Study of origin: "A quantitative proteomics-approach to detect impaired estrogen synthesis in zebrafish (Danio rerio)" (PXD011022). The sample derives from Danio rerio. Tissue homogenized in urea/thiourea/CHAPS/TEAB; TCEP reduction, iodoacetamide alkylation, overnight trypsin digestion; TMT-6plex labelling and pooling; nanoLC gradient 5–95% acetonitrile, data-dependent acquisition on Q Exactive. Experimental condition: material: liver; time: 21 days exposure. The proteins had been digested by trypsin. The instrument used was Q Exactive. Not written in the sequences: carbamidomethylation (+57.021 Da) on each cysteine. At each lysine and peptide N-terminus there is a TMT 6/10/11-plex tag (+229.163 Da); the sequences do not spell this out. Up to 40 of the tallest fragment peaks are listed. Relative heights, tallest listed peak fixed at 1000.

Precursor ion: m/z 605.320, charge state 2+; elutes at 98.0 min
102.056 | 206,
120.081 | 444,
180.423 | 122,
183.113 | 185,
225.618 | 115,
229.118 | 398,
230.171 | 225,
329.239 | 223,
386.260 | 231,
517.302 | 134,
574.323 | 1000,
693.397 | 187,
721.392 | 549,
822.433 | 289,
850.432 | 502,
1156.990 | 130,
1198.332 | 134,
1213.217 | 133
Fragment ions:
574.32,b4
721.39,b5
850.43,b6
120.08,immonium F
229.12,y2-H2O
822.43,a6
386.26,b2
230.17,intact tag
329.24,b1
102.06,immonium E
693.40,a5
517.30,b3
Peptide: VGMGFELEV
Est. probability: 99%
Modifications: only the fixed ones; Formula: C52[13C]4H89N10[15N]O16S; Calculated monoisotopic mass: 1208.6314 Da; Matched intensity: 84%; Bond coverage: 6 of 8; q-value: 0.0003; Measured neutral mass: 1208.625 Da; Order taken from the database: L7-V9